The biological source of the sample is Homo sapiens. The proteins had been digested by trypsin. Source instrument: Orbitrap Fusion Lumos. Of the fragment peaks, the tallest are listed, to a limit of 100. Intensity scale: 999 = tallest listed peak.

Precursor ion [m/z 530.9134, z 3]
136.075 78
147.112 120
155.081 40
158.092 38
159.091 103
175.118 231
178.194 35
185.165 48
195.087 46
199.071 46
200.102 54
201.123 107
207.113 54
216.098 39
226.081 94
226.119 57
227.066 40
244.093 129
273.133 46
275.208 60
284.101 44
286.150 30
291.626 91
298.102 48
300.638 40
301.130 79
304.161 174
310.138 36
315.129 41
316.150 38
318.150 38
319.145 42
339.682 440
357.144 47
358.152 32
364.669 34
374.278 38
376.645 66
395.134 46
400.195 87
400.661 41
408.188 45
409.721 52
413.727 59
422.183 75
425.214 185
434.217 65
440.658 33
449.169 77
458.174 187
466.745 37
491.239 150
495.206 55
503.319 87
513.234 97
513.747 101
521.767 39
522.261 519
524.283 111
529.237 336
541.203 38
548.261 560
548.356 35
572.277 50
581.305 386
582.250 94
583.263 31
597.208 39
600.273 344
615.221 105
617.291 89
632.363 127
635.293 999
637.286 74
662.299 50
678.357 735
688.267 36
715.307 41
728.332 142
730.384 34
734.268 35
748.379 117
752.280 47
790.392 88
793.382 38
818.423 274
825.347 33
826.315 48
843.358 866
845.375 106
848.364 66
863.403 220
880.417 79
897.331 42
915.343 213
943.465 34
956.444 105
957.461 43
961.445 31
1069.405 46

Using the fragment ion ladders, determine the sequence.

The precursor at m/z 530.9134, charge 3+, has a neutral mass of 1589.718 Da.

y series, read from the C-terminus, starting from water plus a proton (19.018):
y1 175.118: +156.100 = R
y3 434.217: +259.099 = a gap, perhaps C(+57.02) + V, or M + Q
y4 491.239: +57.022 = G
y5 548.261: +57.022 = G
y6 635.293: +87.032 = S
y7 748.379: +113.086 = L/I
y8 863.403: +115.024 = D
Gap between the last y ion and the whole peptide (MH+): 727.32 = an open gap

From a start of one proton (1.007), the b ions read from the N-terminal end:
b(n) 400.195: +399.188 = an open gap
b(n) 529.237: +129.042 = E
b(n) 600.273: +71.036 = A
b(n) 728.332: +128.059 = Q
b(n) 843.358: +115.026 = D
b(n) 956.444: +113.086 = L/I

So far the sequence reads [gap 399.188]EAQDLSGG[gap 259.099]R, with masses in place of the unread parts. L = Leu or Ile.

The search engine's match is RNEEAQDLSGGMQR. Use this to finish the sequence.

RNE weighs 399.187, for the gap of 399.188.
MQ weighs 259.099, for the gap of 259.099.
Its calculated mass is 1589.722 Da, and the precursor gives 1589.718.

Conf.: confident, 99%
Fragment matches: 158.092 (y1-NH3), 175.118 (y1), 286.150 (y2-NH3), 300.638 (b5²⁺), 315.129 (internal-AQD), 316.150 (internal-DLS), 318.150 (y6²⁺), 364.669 (b6²⁺), 400.195 (b3), 422.183 (b7²⁺), 434.217 (y3), 491.239 (y4), 513.234 (b9-H2O²⁺), 529.237 (b4), 548.261 (y5), 572.277 (a5), 600.273 (b5), 635.293 (y6), 728.332 (b6), 748.379 (y7), 825.347 (b7-H2O), 843.358 (b7), 863.403 (y8), 956.444 (b8)
Another precursor seems to contribute: YHGHSMSDPGVSYR [z=3] - 301.130 (b2), 358.152 (b3), 425.214 (y3), 495.206 (b4), 524.283 (y4), 581.305 (y5), 678.357 (y6), 793.382 (y7), 880.417 (y8), 915.343 (b8)